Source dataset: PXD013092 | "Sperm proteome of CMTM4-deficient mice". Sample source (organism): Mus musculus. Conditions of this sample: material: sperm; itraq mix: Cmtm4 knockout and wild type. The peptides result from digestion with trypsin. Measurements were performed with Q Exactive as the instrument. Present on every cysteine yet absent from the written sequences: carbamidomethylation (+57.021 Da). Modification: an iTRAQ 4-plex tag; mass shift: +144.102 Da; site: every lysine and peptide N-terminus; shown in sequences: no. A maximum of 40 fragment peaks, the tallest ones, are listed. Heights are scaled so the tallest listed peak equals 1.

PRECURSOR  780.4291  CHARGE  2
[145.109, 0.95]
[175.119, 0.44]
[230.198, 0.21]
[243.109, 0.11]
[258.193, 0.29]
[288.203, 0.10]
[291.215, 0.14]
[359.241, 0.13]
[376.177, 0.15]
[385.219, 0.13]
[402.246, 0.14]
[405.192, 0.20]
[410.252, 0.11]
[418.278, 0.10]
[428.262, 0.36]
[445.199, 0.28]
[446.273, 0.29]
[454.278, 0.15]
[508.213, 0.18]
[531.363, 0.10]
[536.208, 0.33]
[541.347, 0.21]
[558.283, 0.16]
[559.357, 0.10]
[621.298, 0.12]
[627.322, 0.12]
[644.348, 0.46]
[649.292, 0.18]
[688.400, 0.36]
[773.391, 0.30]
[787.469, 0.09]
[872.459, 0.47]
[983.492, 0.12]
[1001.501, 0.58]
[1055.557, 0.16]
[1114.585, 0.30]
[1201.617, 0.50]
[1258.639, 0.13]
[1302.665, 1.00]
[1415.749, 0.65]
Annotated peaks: 175.119 = y1 | 288.203 = y2 | 402.246 = y3 | 644.348 = y5 | 773.391 = y6 | 872.459 = y7 | 1001.501 = y8 | 1114.585 = y9 | 1201.617 = y10 | 1302.665 = y11 | 258.193 = b1 | 359.241 = b2 | 446.273 = b3 | 559.357 = b4 | 688.400 = b5 | 787.469 = b6 | 385.219 = y3-NH3 | 627.322 = y5-NH3 | 983.492 = y8-H2O | 428.262 = b3-H2O | 541.347 = b4-H2O | 230.198 = a1 | 418.278 = a3 | 531.363 = a4 | 243.109 = int NQ | 145.109 = whole tag
First choice: ITSLEVENQNLR, near certain
Modified residues: only the fixed ones; Formula: C63[13C]3H114N19[15N]O23; Monoisotopic mass: 1558.8437 Da; Precursor mass error: -0.0 ppm; Matched intensity: 73%; Cleavages seen: 10 of 11; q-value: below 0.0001; Source protein: Elongation factor 1-delta (Eef1d, P57776); Observed mass: 1558.844 Da